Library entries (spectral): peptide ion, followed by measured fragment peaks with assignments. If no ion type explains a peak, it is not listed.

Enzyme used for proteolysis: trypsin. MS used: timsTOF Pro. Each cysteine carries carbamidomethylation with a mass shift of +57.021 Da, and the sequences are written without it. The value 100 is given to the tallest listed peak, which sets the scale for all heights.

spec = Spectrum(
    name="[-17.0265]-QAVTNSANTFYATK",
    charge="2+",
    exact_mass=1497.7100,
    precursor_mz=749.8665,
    mzs=np.array([1200.56, 1199.56, 1116.54, 1002.49, 984.48, 915.46, 870.39, 844.42, 730.38, 637.29, 629.33, 609.29, 600.29, 584.27, 566.26, 558.78, 550.26, 497.24, 482.26, 479.23, 434.20, 383.19, 365.18, 319.20, 303.13, 248.16]),
    intensities=np.array([73.6, 73.4, 61.0, 100.0, 15.9, 61.8, 14.9, 88.0, 49.0, 13.2, 48.7, 28.8, 28.1, 49.4, 23.0, 16.1, 17.1, 23.0, 61.3, 40.4, 11.5, 82.9, 39.5, 35.5, 21.8, 15.5]),
    ann=["y11-NH3", "y11-H2O", "y10", "y9", "y9-H2O", "y8", "b9", "y7", "y6", "b7-H2O", "y5", "y11++", "y11-H2O++", "b6", "b6-H2O", "y10++", "y10-NH3++", "b5", "y4", "b5-H2O", "int ANTF", "b4", "b4-H2O", "y3", "int TNS", "y2"]
)
Confidence in the match: 0.99

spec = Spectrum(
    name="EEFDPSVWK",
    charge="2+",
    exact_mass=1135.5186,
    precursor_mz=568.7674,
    mzs=np.array([878.44, 731.38, 616.35, 598.33, 388.15, 357.19, 333.19, 308.68, 259.10]),
    intensities=np.array([50.2, 27.9, 100.0, 7.0, 15.1, 6.9, 7.1, 9.4, 5.6]),
    ann=["y7", "y6", "y5", "y5-H2O", "b3-H2O", "y6-H2O++", "y2", "y5++", "b2"]
)
Confidence in the match: 0.98